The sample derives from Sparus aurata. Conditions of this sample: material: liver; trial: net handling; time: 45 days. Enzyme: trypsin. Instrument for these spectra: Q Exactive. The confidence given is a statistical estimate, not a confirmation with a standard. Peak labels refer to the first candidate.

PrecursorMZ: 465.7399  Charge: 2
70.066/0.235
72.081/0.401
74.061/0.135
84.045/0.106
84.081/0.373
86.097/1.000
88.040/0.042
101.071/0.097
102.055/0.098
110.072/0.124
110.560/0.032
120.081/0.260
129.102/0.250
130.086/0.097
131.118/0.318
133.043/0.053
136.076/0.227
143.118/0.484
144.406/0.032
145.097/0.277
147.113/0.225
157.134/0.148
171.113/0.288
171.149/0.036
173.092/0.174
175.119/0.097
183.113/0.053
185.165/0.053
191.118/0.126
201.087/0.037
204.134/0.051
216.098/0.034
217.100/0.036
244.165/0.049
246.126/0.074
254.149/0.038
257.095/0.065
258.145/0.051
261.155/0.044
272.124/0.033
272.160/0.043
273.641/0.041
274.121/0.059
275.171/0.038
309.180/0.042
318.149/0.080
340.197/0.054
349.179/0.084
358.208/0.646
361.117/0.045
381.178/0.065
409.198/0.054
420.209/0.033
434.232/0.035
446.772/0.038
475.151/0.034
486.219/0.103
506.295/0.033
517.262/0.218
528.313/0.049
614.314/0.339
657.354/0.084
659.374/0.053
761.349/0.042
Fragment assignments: y1 147.11, y2 204.13, y3 261.16, y4 358.21, y6 528.31, y7 657.35, y8^2 409.20, b2 274.12, y1-H2O 129.10, y1-NH3 130.09, y4-H2O 340.20, a2 246.13, int VPG 254.15, int C(cam)EA 361.12, immonium P 70.07, immonium V 72.08, immonium E-H2O 84.05, immonium K-NH3 84.08, immonium L/I 86.10, immonium E 102.06, immonium C(cam) 133.04
Peptide: LC(cam)EAVPGGK, probability 99%
Elemental formula: C39H67N11O13S
Theoretical neutral mass: 929.4641 Da
Explained intensity: 47%
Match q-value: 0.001
Protein's organism: Sparus aurata
Observed mass: 929.465 Da
Stretches of unproven order: A4-V5
Looks chimeric with: GIM(ox)PPGSEK [z=2] - b2 171.11, b3 318.15, y4 420.21, y5 517.26, y6 614.31, y7 761.35